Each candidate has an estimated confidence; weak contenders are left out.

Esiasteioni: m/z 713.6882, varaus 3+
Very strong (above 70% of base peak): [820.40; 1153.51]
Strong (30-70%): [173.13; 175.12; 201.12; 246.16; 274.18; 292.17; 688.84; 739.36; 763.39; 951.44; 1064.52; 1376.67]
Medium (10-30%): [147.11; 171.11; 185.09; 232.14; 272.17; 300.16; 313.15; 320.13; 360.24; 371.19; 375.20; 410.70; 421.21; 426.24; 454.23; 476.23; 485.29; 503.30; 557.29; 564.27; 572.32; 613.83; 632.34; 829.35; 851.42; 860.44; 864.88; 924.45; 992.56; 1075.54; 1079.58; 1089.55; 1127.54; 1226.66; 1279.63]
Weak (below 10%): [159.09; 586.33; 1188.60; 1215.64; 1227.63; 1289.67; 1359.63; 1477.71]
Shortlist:
* YKEQLTPSQLMGMEKEAR, secure, 99%
Mods: none | Chemical formula: C91H151N25O30S2 | Calculated monoisotopic mass: 2138.0500 Da | Matched intensity: 54% | Bond coverage: 14 of 17 | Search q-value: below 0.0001 | Species: Mus musculus | Stretches of unproven order: Y1-K2, Q4-L5, S8-Q9
Fragment assignments: y1 175.12, int. PS 185.09, y2 246.16, b2 292.17, int. PSQ 313.15, int. EQL 371.19, y3 375.20, y7(2+) 410.70, b3 421.21, int. PSQL 426.24, y8(2+) 476.23, y4-H2O 485.29, y4 503.30, y5 632.34, b12(2+) 688.84, y13(2+) 739.36, b6 763.39, y7 820.40, y15-NH3(2+) 851.42, b7 860.44, y16(2+) 924.45, y8 951.44, y9 1064.52, b9 1075.54, y11 1279.63, y12-NH3 1359.63, b12 1376.67, y13 1477.71

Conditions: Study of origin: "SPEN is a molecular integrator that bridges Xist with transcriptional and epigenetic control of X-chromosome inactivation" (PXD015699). Species sampled: Mus musculus. Experimental condition: material: nuclear extract; extract: GFP-trap immunoprecipitate. Digestion protease: trypsin. The measurements used Q Exactive HF-X as the mass spectrometer and HCD for fragmentation.